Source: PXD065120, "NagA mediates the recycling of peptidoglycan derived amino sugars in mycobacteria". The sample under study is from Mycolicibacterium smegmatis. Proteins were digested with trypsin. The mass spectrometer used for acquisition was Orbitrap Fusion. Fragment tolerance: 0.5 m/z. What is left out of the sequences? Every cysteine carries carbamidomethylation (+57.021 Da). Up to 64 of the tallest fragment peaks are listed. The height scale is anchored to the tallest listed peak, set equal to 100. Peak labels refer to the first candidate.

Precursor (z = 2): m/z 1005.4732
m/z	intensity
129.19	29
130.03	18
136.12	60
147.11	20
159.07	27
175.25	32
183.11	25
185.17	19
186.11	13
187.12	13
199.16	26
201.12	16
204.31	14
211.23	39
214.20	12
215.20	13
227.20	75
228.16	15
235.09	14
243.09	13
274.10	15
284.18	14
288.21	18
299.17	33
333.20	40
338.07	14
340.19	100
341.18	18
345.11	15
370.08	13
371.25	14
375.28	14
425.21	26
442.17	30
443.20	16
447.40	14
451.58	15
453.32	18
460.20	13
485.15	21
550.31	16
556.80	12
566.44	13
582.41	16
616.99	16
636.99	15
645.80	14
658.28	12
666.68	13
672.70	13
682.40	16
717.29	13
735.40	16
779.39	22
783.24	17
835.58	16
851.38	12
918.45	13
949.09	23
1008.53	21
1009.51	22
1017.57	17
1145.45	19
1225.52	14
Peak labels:
b3 340.19
y2 333.20
b2 211.23
y1-H2O 129.19
Imm-W 159.07
a4 425.21
a2 183.11
y15²⁺ 949.09
y12²⁺ 779.39
y8 1008.53
y1 147.11
y9 1145.45
b4 453.32
b5 550.31
y5 735.40
Proposed peptide: IPEIPEWHSGEWTDWK (0.99)
Mods: none
Chemical formula: C95H128N22O27
Theoretical neutral mass: 2008.9319 Da
Precursor mass error: -0.0 ppm
Explained intensity: 33%
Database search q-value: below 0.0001
Protein match: 3-ketosteroid-9-alpha-monooxygenase, oxygenase component (kshA, A0R4R3)
Measured neutral mass: 2008.932 Da
Order not fixed by the main ion series: E6-W7, S9-E11, W12-D14